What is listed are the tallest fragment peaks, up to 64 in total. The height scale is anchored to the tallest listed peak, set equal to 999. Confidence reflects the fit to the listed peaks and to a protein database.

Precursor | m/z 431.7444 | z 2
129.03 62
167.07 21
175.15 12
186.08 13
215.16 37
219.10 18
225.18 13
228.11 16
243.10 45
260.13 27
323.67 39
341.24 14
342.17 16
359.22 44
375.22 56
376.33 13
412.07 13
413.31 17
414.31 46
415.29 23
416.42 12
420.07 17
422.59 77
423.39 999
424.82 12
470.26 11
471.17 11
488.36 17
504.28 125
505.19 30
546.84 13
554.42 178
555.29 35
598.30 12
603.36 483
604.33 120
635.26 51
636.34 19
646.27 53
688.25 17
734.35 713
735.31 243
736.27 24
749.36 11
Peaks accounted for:
243.10	b2-NH3+
260.13	b2+
359.22	b3+
375.22	y3+
376.33	y3+ M+1
504.28	y4+
505.19	y4+ M+1
603.36	y5+
604.33	y5+ M+1
734.35	y6+
735.31	y6+ M+1
Peptide matches:
1. KMVESLR	very high
Mass error: +0.0 ppm
Explained intensity: 50%
Bond coverage: 4 of 6
Observed mass: 861.474 Da
Residues whose order the peaks leave open: S5-R7

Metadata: Sample organism: Ceratopteris richardii. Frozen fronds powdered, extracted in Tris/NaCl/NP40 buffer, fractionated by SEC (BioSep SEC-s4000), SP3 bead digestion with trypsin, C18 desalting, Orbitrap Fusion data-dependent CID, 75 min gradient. Sample details: run type: fraction series; material: frond extract; extract: native extract, size exclusion chromatography. Enzyme: trypsin. Measurements were performed with Orbitrap Fusion as the instrument. Low-resolution MS/MS; allow 0.5 m/z on fragment masses.